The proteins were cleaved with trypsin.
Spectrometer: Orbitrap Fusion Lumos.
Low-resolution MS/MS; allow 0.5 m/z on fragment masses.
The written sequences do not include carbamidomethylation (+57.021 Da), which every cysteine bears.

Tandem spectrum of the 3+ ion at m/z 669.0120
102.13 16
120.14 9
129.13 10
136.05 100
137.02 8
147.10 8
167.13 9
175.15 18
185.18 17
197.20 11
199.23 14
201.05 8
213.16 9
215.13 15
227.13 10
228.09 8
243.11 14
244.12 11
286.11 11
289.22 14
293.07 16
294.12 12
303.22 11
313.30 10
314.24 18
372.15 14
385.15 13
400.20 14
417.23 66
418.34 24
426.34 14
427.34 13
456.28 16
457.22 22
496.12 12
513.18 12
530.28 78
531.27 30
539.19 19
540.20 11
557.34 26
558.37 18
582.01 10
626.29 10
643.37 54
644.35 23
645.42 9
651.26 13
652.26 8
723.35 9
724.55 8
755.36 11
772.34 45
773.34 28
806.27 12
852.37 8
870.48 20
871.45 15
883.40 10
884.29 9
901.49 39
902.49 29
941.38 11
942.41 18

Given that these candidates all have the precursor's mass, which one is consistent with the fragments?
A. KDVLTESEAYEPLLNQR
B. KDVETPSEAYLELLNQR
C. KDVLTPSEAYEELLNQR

C = KDVLTPSEAYEELLNQR.

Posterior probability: 99%
Interpreted peaks: 175.15 = y1, 303.22 = y2, 417.23 = y3, 530.28 = y4, 643.37 = y5, 772.34 = y6, 901.49 = y7, 456.28 = b4, 557.34 = b5, 870.48 = b8, 286.11 = y2-17, 400.20 = y3-17, 755.36 = y6-17, 227.13 = b2-17, 136.05 = imm. Y, 418.34 = y3 iso1, 531.27 = y4 iso1, 644.35 = y5 iso1, 773.34 = y6 iso1, 902.49 = y7 iso1